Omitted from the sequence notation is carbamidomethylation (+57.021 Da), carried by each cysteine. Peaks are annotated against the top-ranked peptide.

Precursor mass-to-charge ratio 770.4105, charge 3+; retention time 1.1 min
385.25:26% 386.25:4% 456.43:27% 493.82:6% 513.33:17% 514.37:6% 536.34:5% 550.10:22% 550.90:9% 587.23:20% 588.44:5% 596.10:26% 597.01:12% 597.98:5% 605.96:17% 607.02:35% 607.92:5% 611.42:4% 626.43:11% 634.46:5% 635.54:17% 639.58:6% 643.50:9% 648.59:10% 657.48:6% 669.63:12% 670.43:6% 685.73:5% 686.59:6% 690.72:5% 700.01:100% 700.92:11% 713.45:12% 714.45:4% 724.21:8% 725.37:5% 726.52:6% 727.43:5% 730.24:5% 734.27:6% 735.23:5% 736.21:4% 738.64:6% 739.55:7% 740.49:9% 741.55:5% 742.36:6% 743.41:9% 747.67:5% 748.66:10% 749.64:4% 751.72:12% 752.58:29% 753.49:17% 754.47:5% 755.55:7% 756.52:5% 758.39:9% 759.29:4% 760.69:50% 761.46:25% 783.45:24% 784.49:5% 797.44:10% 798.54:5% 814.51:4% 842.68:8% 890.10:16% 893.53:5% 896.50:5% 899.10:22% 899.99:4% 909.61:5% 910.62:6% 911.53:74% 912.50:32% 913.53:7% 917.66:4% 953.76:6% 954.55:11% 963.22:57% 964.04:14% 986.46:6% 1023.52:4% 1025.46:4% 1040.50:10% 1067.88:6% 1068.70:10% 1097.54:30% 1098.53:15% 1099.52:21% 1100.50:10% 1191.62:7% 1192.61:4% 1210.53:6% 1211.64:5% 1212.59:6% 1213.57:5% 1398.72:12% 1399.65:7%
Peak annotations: y3 +PIR 385.25; y4 +Q 513.33; y5 +L 626.43; y6 +S 713.45; y7 +T 814.51; y8 +P 911.53; y8++ 456.43; y9 +E 1040.50; y10 +G 1097.54; y11++ +I 605.96; b7 755.55; b9 +CA 986.46; b10 +I 1099.52; b11 +I 1212.59; b11++ 607.02; b12++ +G 635.54; b13 +E 1398.72; b13++ 700.01; b14++ +P 748.66; b17++ +TSL 899.10; b18++ +Q 963.22; y7-NH3 797.44; y8-H2O 893.53; y9-NH3 1023.52; b17-H2O++ 890.10; y3 M+1 386.25; y4 M+1 514.37; y6 M+1 714.45; y7-NH3 M+1 798.54; y8 M+1 912.50; y10 M+1 1098.53; b10 M+1 1100.50; b11 M+1 1213.57; b13 M+1 1399.65
Call: TTALRPDCAIIGEPTSLQPIR (near certain)
Modifications: only the fixed ones
Chemical formula: C99H169N29O32S
Theoretical neutral mass: 2308.2209 Da
Precursor error: -4.9 ppm
Share of listed intensity explained: 52%
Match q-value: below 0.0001
Neutral mass: 2308.210 Da

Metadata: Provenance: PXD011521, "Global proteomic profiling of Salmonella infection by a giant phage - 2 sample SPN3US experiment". Enzyme used for proteolysis: trypsin. Instrument | LTQ Orbitrap Velos. The fragment scans are low resolution (about ±0.5 m/z).